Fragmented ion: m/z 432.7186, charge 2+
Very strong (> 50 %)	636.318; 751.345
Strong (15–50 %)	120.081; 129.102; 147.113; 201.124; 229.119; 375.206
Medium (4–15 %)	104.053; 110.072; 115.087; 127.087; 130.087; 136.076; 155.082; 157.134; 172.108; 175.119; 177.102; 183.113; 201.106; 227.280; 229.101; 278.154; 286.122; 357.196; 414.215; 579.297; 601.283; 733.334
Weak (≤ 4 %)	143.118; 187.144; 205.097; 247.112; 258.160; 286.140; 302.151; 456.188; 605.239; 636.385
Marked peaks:
| m/z | ion |
|---|---|
| 147.113 | y1 +K |
| 278.154 | y2 +M |
| 375.206 | y3 +P |
| 579.297 | y5 +FG |
| 636.318 | y6 +G |
| 751.345 | y7 +D |
| 229.119 | b2 +ID |
| 286.140 | b3 +G |
| 129.102 | y1-H2O |
| 130.087 | y1-NH3 |
| 357.196 | y3-H2O |
| 414.215 | y4-H2O |
| 733.334 | y7-H2O |
| 201.124 | a2 |
| 127.087 | internal GP-CO |
| 155.082 | internal GP |
| 177.102 | internal GF-CO |
| 201.106 | internal PM-CO |
| 205.097 | internal GF |
| 229.101 | internal PM |
| 286.122 | internal GPM |
| 302.151 | internal FGP |
| 104.053 | imm(M) |
| 120.081 | imm(F) |
Best hit: IDGFGPMK 0.99
Elemental formula: C39H61N9O11S | Precursor error: +1.8 ppm | Share of listed intensity explained: 80% | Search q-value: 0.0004 | Measured neutral mass: 863.423 Da

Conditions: Enzyme used for proteolysis: trypsin. Method used for fragmentation: HCD.